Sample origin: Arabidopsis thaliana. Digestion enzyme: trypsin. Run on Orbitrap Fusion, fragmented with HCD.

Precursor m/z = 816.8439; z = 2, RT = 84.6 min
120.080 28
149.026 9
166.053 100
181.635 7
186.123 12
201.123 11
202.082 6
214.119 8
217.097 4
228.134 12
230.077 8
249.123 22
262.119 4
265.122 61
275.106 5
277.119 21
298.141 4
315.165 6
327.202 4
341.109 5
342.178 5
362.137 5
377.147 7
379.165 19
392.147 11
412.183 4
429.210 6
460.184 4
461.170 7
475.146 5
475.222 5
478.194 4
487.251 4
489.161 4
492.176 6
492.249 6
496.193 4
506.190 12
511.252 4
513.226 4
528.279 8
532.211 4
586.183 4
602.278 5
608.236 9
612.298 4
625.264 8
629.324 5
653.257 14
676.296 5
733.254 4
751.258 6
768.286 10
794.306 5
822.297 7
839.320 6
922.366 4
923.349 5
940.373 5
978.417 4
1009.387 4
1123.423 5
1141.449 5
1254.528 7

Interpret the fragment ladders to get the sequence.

Neutral precursor mass: 1631.673 Da, from m/z 816.8439 at charge 2+.

Stepping through the y ions from the C-terminus, beginning from water plus a proton (19.018):
y1 166.053: +147.035 = M(+15.99)
y2 265.122: +99.069 = V
y3 379.165: +114.043 = N
y4 492.249: +113.084 = L/I
Whole peptide (MH+) minus the last y ion: 1140.43 = a gap that this step does not resolve

b ladder from the N-terminus, baseline proton = 1.007:
b2 277.119: +276.112 = maybe E + F; order not shown
b3 392.147: +115.028 = D
b4 506.190: +114.043 = N
b5 653.257: +147.067 = F
b6 768.286: +115.029 = D
b7 839.320: +71.034 = A
b8 940.373: +101.053 = T
b10 1141.449: +201.076 = maybe N + S; order not shown
b11 1254.528: +113.079 = L/I
Spacing between the final b ion and MH+ minus water: 360.14 = a gap that this step does not resolve

Partial sequence: {276.112}DNFDAT{201.076}LNVM(ox). L stands for leucine or isoleucine, which have the same mass.

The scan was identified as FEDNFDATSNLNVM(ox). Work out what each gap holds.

The gap of 276.112 is FE, calculated 276.111.
The gap of 201.076 is SN, calculated 201.075.
The whole peptide comes to 1631.677 Da, against 1631.673 measured.

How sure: near certain
Assignments:
mz,ion
120.080,immonium F
166.053,y1
186.123,internal NV-CO
201.123,y2-CH4SO
202.082,internal SN
214.119,internal NV
228.134,internal NL
230.077,internal DN
249.123,a2
262.119,internal NF
265.122,y2
277.119,b2
315.165,y3-CH4SO
327.202,internal LNV
342.178,internal NLN
362.137,y3-NH3
377.147,internal DNF
379.165,y3
392.147,b3
429.210,internal SNLN
475.222,y4-NH3
478.194,a4
489.161,b4-NH3
492.176,internal DNFD
492.249,y4
506.190,b4
625.264,a5
629.324,y6-CH4SO
653.257,b5
676.296,y6-NH3
751.258,b6-NH3
768.286,b6
822.297,b7-NH3
839.320,b7
922.366,b8-H2O
923.349,b8-NH3
940.373,b8
1009.387,b9-H2O
1141.449,b10
1254.528,b11